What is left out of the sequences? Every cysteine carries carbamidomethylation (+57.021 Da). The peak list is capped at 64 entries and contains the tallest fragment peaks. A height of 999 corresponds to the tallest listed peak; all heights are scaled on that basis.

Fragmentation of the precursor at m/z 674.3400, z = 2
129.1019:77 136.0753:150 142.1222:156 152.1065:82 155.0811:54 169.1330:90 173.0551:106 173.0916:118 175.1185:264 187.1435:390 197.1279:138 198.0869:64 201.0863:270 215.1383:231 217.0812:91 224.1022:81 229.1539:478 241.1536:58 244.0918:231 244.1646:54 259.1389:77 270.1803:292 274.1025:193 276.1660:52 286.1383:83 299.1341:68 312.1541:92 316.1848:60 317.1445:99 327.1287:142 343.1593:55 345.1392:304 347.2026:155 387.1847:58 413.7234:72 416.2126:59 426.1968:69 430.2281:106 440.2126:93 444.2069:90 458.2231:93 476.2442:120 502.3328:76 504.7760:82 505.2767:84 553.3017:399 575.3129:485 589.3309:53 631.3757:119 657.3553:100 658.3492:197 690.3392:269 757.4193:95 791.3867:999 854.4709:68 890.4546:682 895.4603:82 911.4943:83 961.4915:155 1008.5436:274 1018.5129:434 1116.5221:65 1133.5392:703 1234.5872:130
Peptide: LTDGAVTDVEATR - 0.99
Mods: none; Monoisotopic mass: 1346.6678 Da; Precursor mass error: -1.7 ppm; Bonds covered: 12 of 12; Species: Homo sapiens; Precursor neutral mass: 1346.665 Da; Stretches of unproven order: none
Identified fragments: 175.1185: y1, 276.1660: y2, 347.2026: y3, 476.2442: y4, 575.3129: y5, 690.3392: y6, 791.3867: y7, 890.4546: y8, 961.4915: y9, 1018.5129: y10, 1133.5392: y11, 1234.5872: y12, 215.1383: b2, 387.1847: b4, 458.2231: b5, 259.1389: y2-NH3, 1116.5221: y11-NH3, 197.1279: b2-H2O, 312.1541: b3-H2O, 440.2126: b5-H2O, 187.1435: a2, 430.2281: a5, 155.0811: internal AT-H2O, 173.0551: internal DG, 173.0916: internal AT, 201.0863: internal EA, 217.0812: internal TD, 244.0918: internal DGA, 274.1025: internal TDG, 343.1593: internal DGAV, 345.1392: internal TDGA

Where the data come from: Species sampled: Homo sapiens. Sample conditions: clinical group: histologically normal; time: adult; material: CD8+ T cells; extract: basic reversed-phase peptide fractionation; method: basic reversed-phase fractionation, LTQ Orbitrap Elite; fraction: 20. The experiment used HCD for fragmentation.